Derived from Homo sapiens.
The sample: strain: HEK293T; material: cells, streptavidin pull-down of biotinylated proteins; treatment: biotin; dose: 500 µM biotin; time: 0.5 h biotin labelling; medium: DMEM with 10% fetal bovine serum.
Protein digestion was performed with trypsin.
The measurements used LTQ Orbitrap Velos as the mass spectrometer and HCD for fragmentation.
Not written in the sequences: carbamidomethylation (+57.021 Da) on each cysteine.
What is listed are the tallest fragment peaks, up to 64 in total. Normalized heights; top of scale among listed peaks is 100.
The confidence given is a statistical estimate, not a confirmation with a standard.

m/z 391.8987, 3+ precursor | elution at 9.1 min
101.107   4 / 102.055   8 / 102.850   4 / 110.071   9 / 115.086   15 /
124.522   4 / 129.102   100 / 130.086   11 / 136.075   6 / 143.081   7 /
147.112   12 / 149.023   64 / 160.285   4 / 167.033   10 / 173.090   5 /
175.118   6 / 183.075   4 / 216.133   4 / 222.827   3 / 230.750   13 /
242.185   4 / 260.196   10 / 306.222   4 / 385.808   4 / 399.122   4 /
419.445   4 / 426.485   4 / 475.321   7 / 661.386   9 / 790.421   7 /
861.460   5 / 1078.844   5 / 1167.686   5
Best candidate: LKAAEADSKLK (near certain, 99%)
Modifications: none
Formula: C51H92N14O17
Calculated mass: 1172.6765 Da
Error: -1.9 ppm
Fragment matches:
147.11: y1
260.20: y2
475.32: y4
661.39: y6
790.42: y7
861.46: y8
242.19: b2
129.10: y1-H2O
130.09: y1-NH3
101.11: K immonium
102.06: E immonium